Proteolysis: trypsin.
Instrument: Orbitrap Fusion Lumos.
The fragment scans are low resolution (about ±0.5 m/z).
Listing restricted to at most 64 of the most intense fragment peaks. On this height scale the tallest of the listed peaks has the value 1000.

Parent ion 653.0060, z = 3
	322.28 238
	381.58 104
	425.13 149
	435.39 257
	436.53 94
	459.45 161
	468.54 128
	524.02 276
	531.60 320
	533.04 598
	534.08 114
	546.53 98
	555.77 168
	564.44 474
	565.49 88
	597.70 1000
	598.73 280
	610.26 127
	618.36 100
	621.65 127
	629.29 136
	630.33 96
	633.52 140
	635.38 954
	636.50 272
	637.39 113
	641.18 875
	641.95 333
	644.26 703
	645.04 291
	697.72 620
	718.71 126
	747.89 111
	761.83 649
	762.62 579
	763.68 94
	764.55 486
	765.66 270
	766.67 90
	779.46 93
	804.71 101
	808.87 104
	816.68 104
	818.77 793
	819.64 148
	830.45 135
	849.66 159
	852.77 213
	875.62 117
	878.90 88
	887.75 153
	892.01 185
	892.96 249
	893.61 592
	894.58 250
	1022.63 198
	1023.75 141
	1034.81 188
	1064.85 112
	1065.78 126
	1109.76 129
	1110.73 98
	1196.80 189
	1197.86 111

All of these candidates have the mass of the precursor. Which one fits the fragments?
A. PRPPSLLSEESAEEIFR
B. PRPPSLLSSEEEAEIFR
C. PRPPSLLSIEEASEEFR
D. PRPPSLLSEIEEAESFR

Choose B, PRPPSLLSSEEEAEIFR. Ion types: b and y; matched: 15 for A, 21 for B, 11 for C and 11 for D.

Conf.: near certain, 99%
Fragment ions: {"322.28": "y2", "435.39": "y3", "564.44": "y4", "635.38": "y5", "764.55": "y6", "893.61": "y7", "1022.63": "y8", "1109.76": "y9", "1196.80": "y10", "852.77": "y15++", "381.58": "b7++", "425.13": "b8++", "468.54": "b9++", "533.04": "b10++", "597.70": "b11++", "697.72": "b13++", "761.83": "b14++", "818.77": "b15++", "892.01": "b16++", "459.45": "b9-H2O++", "524.02": "b10-H2O++", "436.53": "y3 isotope", "565.49": "y4 isotope", "636.50": "y5 isotope", "765.66": "y6 isotope", "894.58": "y7 isotope", "1023.75": "y8 isotope", "1110.73": "y9 isotope", "1197.86": "y10 isotope"}